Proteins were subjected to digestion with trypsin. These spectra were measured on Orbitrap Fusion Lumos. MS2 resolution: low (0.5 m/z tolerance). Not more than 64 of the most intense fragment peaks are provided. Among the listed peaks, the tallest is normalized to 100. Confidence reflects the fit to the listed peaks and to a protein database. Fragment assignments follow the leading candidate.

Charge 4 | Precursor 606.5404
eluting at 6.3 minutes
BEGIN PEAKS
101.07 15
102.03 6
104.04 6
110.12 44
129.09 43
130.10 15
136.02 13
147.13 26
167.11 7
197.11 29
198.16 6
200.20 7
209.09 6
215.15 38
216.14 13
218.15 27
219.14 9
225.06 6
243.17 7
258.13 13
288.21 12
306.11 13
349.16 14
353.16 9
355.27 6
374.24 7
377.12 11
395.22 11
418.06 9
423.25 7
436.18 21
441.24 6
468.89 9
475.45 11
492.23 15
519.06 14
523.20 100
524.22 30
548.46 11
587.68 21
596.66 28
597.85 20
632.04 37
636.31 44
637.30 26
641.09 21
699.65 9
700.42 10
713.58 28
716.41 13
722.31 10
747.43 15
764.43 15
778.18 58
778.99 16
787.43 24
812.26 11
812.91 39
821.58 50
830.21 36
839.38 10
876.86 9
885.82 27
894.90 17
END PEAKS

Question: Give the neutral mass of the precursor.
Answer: 2422.132 Da, i.e. (m/z − 1.00728) × 4.

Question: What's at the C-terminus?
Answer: Lysine, symbol K.

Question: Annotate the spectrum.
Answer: 147.13 = y1 +K, 218.15 = y2 +A, 349.16 = y3 +M, 436.18 = y4 +S, 523.20 = y5 +S, 636.31 = y6 +I, 764.43 = y7 +Q, 243.17 = b2 +EI, 641.09 = b11^2+, 830.21 = b14^2+ +YES, 894.90 = b15^2+ +Q, 129.09 = y1-H2O, 200.20 = y2-H2O, 225.06 = b2-H2O, 353.16 = b3-H2O, 632.04 = b11-H2O^2+, 821.58 = b14-H2O^2+, 215.15 = a2, 104.04 = immonium M, 110.12 = immonium H, 136.02 = immonium Y, 524.22 = y5 isotope

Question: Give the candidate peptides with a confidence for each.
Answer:
1. EIQEHINAHHAYESQISSMAK (prob. 99%)

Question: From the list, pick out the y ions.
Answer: y1, y2, y3, y4, y5, y6 and y7.

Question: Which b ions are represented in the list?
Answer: b2, b11, b14 and b15.

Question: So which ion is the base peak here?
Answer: m/z: 523.20 | Ion: y5 | Description: the last 5 residues (SSMAK), charge 1+